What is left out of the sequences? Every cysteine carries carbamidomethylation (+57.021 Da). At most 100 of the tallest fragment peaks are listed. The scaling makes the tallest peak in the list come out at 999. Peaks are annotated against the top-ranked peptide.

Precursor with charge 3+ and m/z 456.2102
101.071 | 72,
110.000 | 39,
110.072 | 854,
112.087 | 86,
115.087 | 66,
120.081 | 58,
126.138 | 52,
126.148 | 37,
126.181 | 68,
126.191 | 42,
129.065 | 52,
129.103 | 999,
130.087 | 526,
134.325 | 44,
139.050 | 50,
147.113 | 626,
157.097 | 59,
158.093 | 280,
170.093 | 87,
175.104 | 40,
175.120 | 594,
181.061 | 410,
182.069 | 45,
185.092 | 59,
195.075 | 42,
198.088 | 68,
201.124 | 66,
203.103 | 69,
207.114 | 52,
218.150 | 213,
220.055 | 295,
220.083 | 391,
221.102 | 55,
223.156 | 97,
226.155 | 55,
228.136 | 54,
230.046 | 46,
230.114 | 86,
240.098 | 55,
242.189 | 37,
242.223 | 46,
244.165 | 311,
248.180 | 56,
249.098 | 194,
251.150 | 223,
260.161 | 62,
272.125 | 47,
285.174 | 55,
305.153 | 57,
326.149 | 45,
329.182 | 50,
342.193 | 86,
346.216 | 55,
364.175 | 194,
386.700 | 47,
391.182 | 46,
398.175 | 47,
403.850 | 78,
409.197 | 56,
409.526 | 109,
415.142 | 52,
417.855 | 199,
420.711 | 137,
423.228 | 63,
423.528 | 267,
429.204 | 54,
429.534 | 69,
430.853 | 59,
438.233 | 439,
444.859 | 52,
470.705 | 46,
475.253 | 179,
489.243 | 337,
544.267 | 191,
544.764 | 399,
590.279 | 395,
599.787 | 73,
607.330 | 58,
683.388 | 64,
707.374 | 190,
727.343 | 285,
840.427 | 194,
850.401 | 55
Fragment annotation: immonium Q at 101.071; immonium H at 110.072; y1-H2O at 129.103; y1-NH3 at 130.087; y1 at 147.113; b2-CH4SO at 198.088; y2-NH3 at 201.124; y2 at 218.150; b3-CH4SO at 326.149; y3-NH3 at 329.182; y6++ at 364.175; y7++ at 420.711; y4 at 475.253; y8++ at 489.243; y9-H2O++ at 544.267; y9-NH3++ at 544.764; y5 at 590.279; y6 at 727.343; y7 at 840.427
Sequence: NM[+15.9949]QHLHDEQAK
ID confidence: secure
PTMs: oxidation on M2
Monoisotopic mass: 1365.6095 Da
Explained intensity: 46%
Source protein: Combover, isoform A (cmb, Q9VU76)

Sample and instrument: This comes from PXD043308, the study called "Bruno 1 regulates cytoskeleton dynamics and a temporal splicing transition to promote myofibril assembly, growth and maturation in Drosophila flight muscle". The origin of the sample is Drosophila melanogaster. Experimental condition: material: flight muscle. The proteins underwent trypsin digestion. Which instrument and fragmentation? Q Exactive HF and HCD.